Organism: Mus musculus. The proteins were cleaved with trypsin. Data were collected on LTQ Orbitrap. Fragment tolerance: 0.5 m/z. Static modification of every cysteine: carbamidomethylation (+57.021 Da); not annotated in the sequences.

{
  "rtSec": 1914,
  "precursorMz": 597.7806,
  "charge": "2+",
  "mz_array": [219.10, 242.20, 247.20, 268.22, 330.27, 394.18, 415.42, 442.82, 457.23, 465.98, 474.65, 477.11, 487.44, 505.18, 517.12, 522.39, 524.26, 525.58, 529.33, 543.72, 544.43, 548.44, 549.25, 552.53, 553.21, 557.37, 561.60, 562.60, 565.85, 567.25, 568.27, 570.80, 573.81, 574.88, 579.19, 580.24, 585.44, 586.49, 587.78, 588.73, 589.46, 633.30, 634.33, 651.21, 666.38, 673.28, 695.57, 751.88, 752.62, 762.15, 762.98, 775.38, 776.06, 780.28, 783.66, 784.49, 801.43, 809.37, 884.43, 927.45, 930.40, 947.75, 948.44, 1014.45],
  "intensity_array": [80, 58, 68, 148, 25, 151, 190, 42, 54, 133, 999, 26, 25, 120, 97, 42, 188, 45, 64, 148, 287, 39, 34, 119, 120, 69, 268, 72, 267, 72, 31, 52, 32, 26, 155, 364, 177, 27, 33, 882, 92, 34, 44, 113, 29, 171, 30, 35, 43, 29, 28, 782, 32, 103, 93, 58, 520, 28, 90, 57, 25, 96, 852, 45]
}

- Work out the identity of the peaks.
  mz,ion
219.10,a2
247.20,b2
268.22,y2
394.18,b3
415.42,y3
474.65,y7^2
505.18,b4-NH3
522.39,b4
524.26,y8^2
544.43,y4
588.73,precursor-H2O^2
633.30,b5-H2O
634.33,b5-NH3
651.21,b5
673.28,y5
780.28,b6
801.43,y6
927.45,b7
930.40,y7-H2O
948.44,y7
1014.45,b8

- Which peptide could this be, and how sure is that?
  FVM[+15.9949]QEEFSR[+6.0201]
Estimated confidence: 0.99

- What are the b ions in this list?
  b2, b3, b4, b5, b6, b7 and b8.

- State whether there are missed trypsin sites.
  Missed sites: 0.

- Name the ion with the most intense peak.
  The m/z 474.65 peak is y7^2, meaning the last 7 residues (MQEEFSR), charge 2+.